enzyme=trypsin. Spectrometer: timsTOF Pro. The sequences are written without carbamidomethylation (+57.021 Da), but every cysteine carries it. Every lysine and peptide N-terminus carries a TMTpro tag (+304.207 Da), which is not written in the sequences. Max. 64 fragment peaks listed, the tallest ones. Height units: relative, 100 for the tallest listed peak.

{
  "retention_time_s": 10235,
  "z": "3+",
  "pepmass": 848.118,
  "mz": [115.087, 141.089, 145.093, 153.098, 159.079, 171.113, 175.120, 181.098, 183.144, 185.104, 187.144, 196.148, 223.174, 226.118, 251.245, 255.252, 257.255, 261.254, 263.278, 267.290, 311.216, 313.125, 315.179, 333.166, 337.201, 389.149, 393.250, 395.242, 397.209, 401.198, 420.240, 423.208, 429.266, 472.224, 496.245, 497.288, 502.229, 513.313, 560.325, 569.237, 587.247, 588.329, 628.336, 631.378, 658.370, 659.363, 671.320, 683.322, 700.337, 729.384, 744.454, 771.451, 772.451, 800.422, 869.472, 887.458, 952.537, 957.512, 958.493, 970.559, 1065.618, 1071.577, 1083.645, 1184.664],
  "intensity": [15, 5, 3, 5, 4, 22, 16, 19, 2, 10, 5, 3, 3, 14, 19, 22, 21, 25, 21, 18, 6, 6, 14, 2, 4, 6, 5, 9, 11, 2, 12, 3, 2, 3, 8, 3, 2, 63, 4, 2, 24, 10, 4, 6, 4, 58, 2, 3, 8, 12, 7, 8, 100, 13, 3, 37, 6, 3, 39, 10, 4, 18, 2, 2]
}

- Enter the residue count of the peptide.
  21 residues.

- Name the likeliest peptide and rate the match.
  {"DPAALPTLCDLLASATDPQIR": "confident"}

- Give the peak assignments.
  y1 175.120
internal PQ 226.118
internal LCD 389.149
b1 420.240
internal PTLC 472.224
internal LCDL 502.229
y4 513.313
internal PTLCD 587.247
b3 588.329
y5 628.336
b4 659.363
internal PTLCDL 700.337
y6 729.384
a5 744.454
b5 772.451
y7 800.422
y8 887.458
b7-H2O 952.537
y9 958.493
b7 970.559
b8-H2O 1065.618
y10 1071.577
b8 1083.645
y11 1184.664

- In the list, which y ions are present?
  y1, y4, y5, y6, y7, y8, y9, y10 and y11.

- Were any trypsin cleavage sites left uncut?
  It has none.

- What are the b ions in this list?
  b1, b3, b4, b5, b7 and b8.